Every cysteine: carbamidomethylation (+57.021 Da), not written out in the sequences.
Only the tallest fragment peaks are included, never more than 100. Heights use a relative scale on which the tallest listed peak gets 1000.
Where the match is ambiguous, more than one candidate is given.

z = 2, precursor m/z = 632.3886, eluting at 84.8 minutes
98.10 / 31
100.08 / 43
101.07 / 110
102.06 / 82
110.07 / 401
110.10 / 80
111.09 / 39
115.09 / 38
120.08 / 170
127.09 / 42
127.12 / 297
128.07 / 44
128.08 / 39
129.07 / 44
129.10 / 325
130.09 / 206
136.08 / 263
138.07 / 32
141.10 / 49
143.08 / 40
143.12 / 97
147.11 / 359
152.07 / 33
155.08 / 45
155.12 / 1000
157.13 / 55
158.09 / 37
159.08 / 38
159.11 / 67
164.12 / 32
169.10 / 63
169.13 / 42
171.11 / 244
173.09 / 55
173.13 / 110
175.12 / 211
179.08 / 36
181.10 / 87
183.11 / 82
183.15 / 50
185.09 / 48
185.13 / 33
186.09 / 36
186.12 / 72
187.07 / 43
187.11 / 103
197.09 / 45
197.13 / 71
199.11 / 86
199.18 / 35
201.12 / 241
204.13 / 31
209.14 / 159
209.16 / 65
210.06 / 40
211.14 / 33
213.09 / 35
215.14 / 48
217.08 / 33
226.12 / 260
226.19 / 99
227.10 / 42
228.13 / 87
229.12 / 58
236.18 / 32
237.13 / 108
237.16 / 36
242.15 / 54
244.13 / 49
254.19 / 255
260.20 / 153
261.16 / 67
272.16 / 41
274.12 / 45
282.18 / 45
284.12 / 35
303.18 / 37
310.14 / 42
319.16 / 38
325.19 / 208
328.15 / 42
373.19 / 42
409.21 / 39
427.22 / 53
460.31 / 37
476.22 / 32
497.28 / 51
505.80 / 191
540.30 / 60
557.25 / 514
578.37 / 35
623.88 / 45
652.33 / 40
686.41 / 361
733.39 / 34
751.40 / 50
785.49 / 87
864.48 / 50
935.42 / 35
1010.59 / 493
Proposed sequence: (+26.02)-KVPQVPETVLK - tentative, 60%
Observed mass: 1262.763 Da
Identified fragments:
  101.07 Imm-Q
  102.06 Imm-E
  127.12 a1
  129.10 y1-H2O
  130.09 y1-NH3
  147.11 y1
  155.12 b1
  226.19 a2
  236.18 b2-H2O
  237.16 b2-NH3
  254.19 b2
  260.20 y2
  310.14 internal PET-H2O
  325.19 internal VPQ
  328.15 internal PET
  427.22 internal VPET
  460.31 y4
  505.80 y9 2+
  540.30 internal PETVL
  578.37 b5
  623.88 p-NH3 2+
  652.33 internal PQVPET
  686.41 y6
  785.49 y7
  1010.59 y9

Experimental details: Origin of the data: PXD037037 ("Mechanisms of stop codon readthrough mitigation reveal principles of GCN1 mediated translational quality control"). Organisms in this study: Caenorhabditis elegans and Homo sapiens. Digested with trypsin. Acquired on Q Exactive HF with HCD.